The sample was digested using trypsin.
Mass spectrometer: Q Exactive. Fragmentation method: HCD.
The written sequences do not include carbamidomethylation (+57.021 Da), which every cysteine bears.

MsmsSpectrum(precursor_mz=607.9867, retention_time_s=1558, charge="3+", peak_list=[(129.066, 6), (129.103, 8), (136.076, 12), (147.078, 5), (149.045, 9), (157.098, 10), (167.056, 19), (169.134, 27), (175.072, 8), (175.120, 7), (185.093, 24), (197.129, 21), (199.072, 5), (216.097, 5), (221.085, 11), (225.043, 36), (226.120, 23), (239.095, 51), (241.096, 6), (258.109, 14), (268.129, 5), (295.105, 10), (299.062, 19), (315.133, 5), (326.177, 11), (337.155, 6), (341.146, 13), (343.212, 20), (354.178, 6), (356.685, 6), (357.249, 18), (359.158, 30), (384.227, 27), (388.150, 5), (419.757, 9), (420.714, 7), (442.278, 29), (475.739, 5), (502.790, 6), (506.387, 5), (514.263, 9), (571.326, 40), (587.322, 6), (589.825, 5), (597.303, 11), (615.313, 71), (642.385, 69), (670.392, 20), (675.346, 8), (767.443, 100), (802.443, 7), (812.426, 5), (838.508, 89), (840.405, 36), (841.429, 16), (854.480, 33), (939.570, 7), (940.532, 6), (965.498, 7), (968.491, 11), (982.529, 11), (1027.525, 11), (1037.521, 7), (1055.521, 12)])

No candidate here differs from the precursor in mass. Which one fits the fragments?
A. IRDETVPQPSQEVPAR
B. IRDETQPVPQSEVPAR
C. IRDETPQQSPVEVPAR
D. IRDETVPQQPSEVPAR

Choice C (IRDETPQQSPVEVPAR).

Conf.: 0.99
What each peak is: 175.120 y1, 343.212 y3, 442.278 y4, 571.326 y5, 670.392 y6, 767.443 y7, 384.227 y7 2+, 854.480 y8, 982.529 y9, 514.263 b4, 615.313 b5, 356.685 b6 2+, 420.714 b7 2+, 968.491 b8, 1055.521 b9, 326.177 y3-NH3, 965.498 y9-NH3, 597.303 b5-H2O, 475.739 b8-H2O 2+, 1037.521 b9-H2O, 587.322 a5, 1027.525 a9, 157.098 int(SP-CO), 169.134 int(PV-CO), 185.093 int(SP), 197.129 int(PV), 216.097 int(QS), 226.120 int(PQ), 354.178 int(PQQ)